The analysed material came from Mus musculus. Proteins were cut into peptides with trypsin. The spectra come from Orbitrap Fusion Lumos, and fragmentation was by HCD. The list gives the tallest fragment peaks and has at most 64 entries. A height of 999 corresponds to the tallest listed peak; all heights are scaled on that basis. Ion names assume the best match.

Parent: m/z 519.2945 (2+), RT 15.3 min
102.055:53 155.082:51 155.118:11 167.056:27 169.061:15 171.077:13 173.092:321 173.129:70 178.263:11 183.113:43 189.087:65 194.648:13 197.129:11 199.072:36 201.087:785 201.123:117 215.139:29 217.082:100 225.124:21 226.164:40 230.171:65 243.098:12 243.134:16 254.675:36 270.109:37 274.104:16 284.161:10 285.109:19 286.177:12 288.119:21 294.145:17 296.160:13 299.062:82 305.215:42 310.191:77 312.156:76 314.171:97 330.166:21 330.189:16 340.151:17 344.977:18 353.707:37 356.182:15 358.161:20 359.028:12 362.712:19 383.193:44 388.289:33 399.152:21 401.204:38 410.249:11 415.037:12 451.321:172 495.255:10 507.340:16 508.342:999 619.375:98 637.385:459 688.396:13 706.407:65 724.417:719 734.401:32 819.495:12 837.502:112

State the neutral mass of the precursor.
Computed: 1036.574 Da. Method: (m/z − 1.00728) × 2.

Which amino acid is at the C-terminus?
Lysine, symbol K.

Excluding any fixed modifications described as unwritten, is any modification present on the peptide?
Yes, this peptide has a TMTpro tag on K7.

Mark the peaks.
102.06 -> Imm-E, 173.09 -> a2, 173.13 -> int. LS-28, 183.11 -> int. LS-18, 189.09 -> int. SE-28, 199.07 -> int. SE-18, 201.09 -> b2, 201.12 -> int. LS, 215.14 -> int. EL-28, 217.08 -> int. SE, 225.12 -> int. EL-18, 243.13 -> int. EL, 274.10 -> int. SEG, 286.18 -> a3, 296.16 -> b3-18, 305.22 -> cleaved tag, 312.16 -> int. ELS-18, 314.17 -> b3, 330.17 -> int. ELS, 353.71 -> y4-18^2, 362.71 -> y4^2, 383.19 -> b4-18, 401.20 -> b4, 410.25 -> y5-18^2, 451.32 -> y1, 508.34 -> y2, 619.38 -> y3-18, 637.39 -> y3, 706.41 -> y4-18, 724.42 -> y4, 819.50 -> y5-18, 837.50 -> y5

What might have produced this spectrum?
AELSEGK(tmtpro)
Confidence in the match: confident

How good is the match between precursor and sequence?
Calc. m/z 519.2935, error +1.8 ppm.

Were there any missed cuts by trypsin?
Zero missed sites.

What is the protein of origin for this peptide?
Tropomyosin alpha-1 chain (Tpm1, P58771), residues 183 to 189.